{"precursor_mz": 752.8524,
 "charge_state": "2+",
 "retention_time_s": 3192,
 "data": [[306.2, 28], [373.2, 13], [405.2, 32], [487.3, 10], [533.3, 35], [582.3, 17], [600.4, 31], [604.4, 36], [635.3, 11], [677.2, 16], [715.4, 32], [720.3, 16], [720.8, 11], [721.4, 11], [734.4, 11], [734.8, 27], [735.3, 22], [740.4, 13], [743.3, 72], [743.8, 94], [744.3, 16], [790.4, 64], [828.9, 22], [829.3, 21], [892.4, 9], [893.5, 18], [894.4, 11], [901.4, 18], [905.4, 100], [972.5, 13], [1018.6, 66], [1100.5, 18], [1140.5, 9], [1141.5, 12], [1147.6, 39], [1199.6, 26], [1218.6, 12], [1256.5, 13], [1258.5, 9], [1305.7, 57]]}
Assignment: AQSAEIDGEAQVMR
Assignment confidence: 99%
Lower-ranked matches: none
Theoretical neutral mass: 1503.6988 Da
Mass error: -5.7 ppm
Backbone bonds with an ion: 10 of 13
Protein: Major vault protein (AB1Y20_020887, A0AB34JZD3)
Protein's organism: Prymnesium parvum
Observed mass: 1503.690 Da
Stretches of unproven order: A1-Q2, G8-E9, M13-R14
Explained peaks:
m/z 306.2: y2
m/z 405.2: y3
m/z 487.3: b5
m/z 533.3: y4
m/z 582.3: b6-H2O
m/z 600.4: b6
m/z 604.4: y5
m/z 715.4: b7
m/z 743.8: precursor-H2O^2
m/z 790.4: y7
m/z 901.4: b9
m/z 905.4: y8
m/z 972.5: b10
m/z 1018.6: y9
m/z 1100.5: b11
m/z 1147.6: y10
m/z 1199.6: b12
m/z 1218.6: y11
m/z 1305.7: y12

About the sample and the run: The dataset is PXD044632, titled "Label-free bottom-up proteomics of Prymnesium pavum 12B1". Organism: Prymnesium parvum. Sample details: strain: 12B1; material: lyophilized cell pellet; extract: tryptic peptides (urea/SDS lysate). Protease: trypsin. How were the spectra acquired? On Orbitrap Fusion, using CID. Expect fragment mass errors of up to 0.5 m/z.